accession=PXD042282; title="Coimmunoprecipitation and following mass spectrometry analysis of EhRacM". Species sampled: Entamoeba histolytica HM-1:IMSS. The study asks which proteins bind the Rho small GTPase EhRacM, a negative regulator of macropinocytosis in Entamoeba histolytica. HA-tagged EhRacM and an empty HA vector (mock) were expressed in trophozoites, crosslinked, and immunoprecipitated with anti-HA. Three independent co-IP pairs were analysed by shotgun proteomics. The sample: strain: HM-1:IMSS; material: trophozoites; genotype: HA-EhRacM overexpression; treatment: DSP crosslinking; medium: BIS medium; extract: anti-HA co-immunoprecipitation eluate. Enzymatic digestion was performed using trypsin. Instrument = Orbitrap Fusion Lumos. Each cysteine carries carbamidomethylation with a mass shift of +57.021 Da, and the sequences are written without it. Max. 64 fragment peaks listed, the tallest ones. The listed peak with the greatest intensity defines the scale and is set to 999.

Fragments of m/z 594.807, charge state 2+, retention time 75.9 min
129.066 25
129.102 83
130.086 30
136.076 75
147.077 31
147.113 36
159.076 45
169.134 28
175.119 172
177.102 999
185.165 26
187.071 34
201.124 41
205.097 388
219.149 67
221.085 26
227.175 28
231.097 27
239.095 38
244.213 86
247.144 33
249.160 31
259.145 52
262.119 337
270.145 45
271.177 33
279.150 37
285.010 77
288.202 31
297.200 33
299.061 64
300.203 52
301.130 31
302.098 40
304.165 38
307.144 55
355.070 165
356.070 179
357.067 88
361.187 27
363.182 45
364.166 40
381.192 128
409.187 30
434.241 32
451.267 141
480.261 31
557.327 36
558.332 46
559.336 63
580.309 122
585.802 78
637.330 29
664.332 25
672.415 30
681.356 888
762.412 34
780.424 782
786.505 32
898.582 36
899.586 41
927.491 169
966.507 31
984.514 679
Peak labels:
177.10  a2
681.36  y5
780.42  y6
984.51  y8
205.10  b2
262.12  b3
175.12  y1
927.49  y7
451.27  y3
381.19  a4
580.31  y4
585.80  p-H2O^2
136.08  immonium Y
219.15  internal FV-CO
201.12  internal VT
304.17  internal GFV
762.41  y6-H2O
271.18  y2-NH3
247.14  internal FV
434.24  y3-NH3
966.51  y8-H2O
288.20  y2
409.19  b4
231.10  internal TE
664.33  y5-NH3
Candidates, best first:
- GFGFVTEYLR: very strong
Mods: none | Molecular formula: C57H81N13O15 | Cleavages seen: 8 of 9 | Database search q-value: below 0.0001 | Species: Entamoeba histolytica | Neutral mass: 1187.599 Da